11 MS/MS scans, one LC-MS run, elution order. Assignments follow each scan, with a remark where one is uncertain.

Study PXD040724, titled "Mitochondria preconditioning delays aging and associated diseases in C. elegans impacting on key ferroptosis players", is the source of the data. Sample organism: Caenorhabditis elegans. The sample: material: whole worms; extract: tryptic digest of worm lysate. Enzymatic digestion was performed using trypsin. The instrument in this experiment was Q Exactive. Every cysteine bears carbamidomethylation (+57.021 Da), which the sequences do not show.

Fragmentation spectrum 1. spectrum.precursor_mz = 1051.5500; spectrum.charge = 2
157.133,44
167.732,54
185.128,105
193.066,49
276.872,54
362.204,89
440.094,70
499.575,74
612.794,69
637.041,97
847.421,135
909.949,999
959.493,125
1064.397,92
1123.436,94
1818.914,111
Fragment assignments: 362.204 (y4); 847.421 (y9); 1818.914 (y18); 909.949 (y18²⁺); 959.493 (y19²⁺ +V); 185.128 (b2 +AI); 157.133 (a2)
Best match: AIVPCTTGKDVIAQAQSGTGK (60%)

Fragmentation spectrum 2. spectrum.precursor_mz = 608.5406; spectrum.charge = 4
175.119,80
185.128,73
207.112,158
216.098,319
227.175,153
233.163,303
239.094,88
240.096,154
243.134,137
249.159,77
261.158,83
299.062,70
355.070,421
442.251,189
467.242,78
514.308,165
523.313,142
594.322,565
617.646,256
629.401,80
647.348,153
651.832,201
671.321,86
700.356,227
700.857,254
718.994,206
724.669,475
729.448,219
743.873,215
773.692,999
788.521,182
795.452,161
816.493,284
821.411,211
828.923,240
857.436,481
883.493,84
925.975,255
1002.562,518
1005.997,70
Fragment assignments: 175.119 (y1 +R); 594.322 (y9²⁺); 651.832 (y10²⁺ +D); 700.356 (y11²⁺ +P); 467.242 (y11³⁺); 743.873 (y12²⁺ +S); 828.923 (y14²⁺ +GL); 857.436 (y15²⁺ +G); 925.975 (y16²⁺ +H); 617.646 (y16³⁺); 1005.997 (y17²⁺ +C); 261.158 (b2 +IF); 233.163 (a2); 700.857 (y11²⁺ 13C)
Best match: IFCCHGGLSPDLQNMEQIRR (99%)
PTMs: only the fixed ones
Bonds covered: 10 of 19

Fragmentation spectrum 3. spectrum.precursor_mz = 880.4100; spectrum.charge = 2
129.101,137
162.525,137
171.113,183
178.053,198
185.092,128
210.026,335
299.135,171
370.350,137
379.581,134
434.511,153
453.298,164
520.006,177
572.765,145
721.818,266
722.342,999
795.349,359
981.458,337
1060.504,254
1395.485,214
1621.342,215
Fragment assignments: 722.342 (y6); 981.458 (y8 +VC); 572.765 (y9²⁺ +Y); 721.818 (y12²⁺ +PSN); 795.349 (y13²⁺ +F); 171.113 (b2 +GI); 129.101 (y1-H2O); 185.092 (int(PS)); 299.135 (int(PSN))
Best match: GIFPSNYVCPYNSNK (90%)
PTMs: only the fixed ones
Bonds covered: 5 of 14

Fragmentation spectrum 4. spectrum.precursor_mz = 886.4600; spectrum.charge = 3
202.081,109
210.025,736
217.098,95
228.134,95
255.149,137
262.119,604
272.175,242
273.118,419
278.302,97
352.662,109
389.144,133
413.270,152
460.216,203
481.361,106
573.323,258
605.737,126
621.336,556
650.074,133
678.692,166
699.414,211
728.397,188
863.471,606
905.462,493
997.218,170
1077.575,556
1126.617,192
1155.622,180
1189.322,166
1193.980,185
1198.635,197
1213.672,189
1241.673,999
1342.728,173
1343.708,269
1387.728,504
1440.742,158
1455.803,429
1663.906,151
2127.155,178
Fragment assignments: 573.323 (y5); 1241.673 (y11); 621.336 (y11²⁺); 1342.728 (y12 +T); 1455.803 (y13 +L); 728.397 (y13²⁺); 863.471 (y16²⁺ +GNV); 1126.617 (y21²⁺); 1198.635 (y23²⁺ +SG); 262.119 (b2 +FN); 389.144 (b4-NH3); 202.081 (int(NS)); 228.134 (int(NL))
Best match: FNSGVEANLGNVLTPTQVKDTPEVK (90%)
PTMs: none
Bonds covered: 7 of 24

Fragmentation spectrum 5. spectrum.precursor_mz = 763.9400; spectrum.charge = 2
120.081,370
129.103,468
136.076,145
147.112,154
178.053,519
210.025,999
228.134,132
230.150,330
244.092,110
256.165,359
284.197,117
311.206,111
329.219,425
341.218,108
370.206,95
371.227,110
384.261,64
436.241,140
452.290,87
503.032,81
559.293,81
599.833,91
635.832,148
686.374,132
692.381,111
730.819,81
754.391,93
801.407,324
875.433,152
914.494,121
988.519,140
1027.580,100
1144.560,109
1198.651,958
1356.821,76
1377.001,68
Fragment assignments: 875.433 (y8); 988.519 (y9 +L); 1198.651 (y11 +PI); 599.833 (y11²⁺); 230.150 (b2 +TK); 329.219 (b3 +V); 801.407 (y7-NH3); 311.206 (b3-H2O); 284.197 (int(ILG))
Best match: TKVPILGVVENMAR (90%)
PTMs: none
Bonds covered: 4 of 13
Apparently also in the isolation window: AALNELIDHITSTK, charge 2, m/z 763.41; its peaks: 147.112 (y1); 256.165 (b3); 370.206 (b4); 436.241 (y4); 914.494 (y8); 1027.580 (y9)

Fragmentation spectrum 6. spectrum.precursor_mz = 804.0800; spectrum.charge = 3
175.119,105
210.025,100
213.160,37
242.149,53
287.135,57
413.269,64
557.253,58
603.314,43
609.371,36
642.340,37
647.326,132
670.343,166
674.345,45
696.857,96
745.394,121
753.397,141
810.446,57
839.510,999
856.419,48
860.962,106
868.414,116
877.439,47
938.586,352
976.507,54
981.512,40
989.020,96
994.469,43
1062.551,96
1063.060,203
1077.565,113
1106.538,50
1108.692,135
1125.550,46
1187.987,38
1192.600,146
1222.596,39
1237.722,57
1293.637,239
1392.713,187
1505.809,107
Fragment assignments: 175.119 (y1 +R); 976.507 (y8); 1077.565 (y9 +T); 1192.600 (y10 +D); 1293.637 (y11 +T); 647.326 (y11²⁺); 1392.713 (y12 +V); 696.857 (y12²⁺); 1505.809 (y13 +L); 753.397 (y13²⁺); 989.020 (y17²⁺); 1062.551 (y18²⁺ +F); 287.135 (b3 +SAQ); 1063.060 (y18²⁺ 13C)
Best match: SAQFEQTLLVTDTGCEILTKR (90%)
PTMs: only the fixed ones
Bonds covered: 9 of 20

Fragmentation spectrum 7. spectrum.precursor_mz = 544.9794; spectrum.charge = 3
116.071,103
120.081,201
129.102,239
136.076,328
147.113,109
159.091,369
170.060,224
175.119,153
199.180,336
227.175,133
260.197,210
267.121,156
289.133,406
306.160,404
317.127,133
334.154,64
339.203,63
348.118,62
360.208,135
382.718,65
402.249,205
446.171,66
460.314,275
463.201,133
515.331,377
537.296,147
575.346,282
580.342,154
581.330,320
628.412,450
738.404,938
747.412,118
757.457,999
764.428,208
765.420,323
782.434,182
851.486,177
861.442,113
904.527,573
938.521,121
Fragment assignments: 147.113 (y1 +K); 260.197 (y2 +L); 460.314 (y4 +SI); 575.346 (y5 +D); 738.404 (y6 +Y); 851.486 (y7 +I); 938.521 (y8 +S); 782.434 (b7); 129.102 (y1-H2O); 580.342 (b5-H2O); 581.330 (b5-NH3); 339.203 (b6-H2O²⁺); 764.428 (b7-H2O); 765.420 (b7-NH3); 382.718 (b7-H2O²⁺); 136.076 (immonium Y)
Best match: QLKLDPSIYDSILK (99%)
PTMs: none
Bonds covered: 7 of 13

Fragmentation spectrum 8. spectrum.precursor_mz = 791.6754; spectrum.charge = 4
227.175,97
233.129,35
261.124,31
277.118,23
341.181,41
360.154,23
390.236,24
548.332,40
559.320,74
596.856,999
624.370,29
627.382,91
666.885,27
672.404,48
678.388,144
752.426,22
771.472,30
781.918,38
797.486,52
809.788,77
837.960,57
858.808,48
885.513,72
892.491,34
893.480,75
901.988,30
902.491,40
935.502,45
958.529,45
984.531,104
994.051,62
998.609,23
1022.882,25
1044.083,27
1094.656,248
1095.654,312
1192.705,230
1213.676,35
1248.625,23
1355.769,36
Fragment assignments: 627.382 (y5); 797.486 (y7 +GI); 1094.656 (y10 +PSI); 666.885 (y12²⁺ +TH); 837.960 (y15²⁺ +LND); 901.988 (y16²⁺ +Q); 958.529 (y17²⁺ +I); 994.051 (y18²⁺ +A); 1213.676 (y22²⁺); 1248.625 (b11); 893.480 (y16-NH3²⁺); 341.181 (int(PDK)); 360.154 (int(FPD)); 624.370 (int(PDKVAI)); 902.491 (y16²⁺ 13C); 1095.654 (y10 13C)
Best match: VNFETFPDKVAIQLNDTHPSIGIPELIR (90%)
PTMs: none
Bonds covered: 9 of 27

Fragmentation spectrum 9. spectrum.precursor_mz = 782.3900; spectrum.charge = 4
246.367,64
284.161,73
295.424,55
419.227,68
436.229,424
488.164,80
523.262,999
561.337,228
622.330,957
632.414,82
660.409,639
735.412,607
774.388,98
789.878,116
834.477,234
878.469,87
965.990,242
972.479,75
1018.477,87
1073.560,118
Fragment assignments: 436.229 (y4); 523.262 (y5 +S); 622.330 (y6 +V); 735.412 (y7 +L); 834.477 (y8 +V); 561.337 (b5); 660.409 (b6 +V); 632.414 (a6); 419.227 (int(TAFV)); 488.164 (int(EEND))
Best match: KITAFVPNDGCLNFVEENDEVLVSGFGR (90%)
PTMs: only the fixed ones
Bonds covered: 7 of 27

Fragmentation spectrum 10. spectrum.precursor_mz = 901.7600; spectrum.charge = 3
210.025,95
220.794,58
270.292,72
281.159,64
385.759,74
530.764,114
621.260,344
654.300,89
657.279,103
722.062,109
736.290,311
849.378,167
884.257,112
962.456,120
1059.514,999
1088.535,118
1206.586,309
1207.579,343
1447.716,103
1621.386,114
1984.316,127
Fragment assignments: 621.260 (y5); 736.290 (y6 +D); 849.378 (y7 +L); 962.456 (y8 +L); 1059.514 (y9 +P); 1206.586 (y10 +F); 1447.716 (y13 +GAI); 1207.579 (y10 13C)
Best match: LVDGCYSFWQGAIFPLLDGEMER (90%)
PTMs: only the fixed ones
Bonds covered: 7 of 22

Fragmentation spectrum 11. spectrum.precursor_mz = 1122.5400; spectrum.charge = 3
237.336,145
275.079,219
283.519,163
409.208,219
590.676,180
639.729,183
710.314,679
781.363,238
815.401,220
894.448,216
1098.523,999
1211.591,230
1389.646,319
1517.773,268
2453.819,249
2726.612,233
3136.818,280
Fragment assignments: 409.208 (y3 +DFK); 710.314 (y5 +DW); 781.363 (y6 +A); 894.448 (y7 +L); 1098.523 (y9 +GF); 1389.646 (y11 +YQ); 275.079 (b2 +NC); 815.401 (b8); 1211.591 (b13-NH3)
Best match: NCLGTVGLVGSGLDLNTAYAYQGFLADWDFK (90%)
PTMs: only the fixed ones
Bonds covered: 8 of 30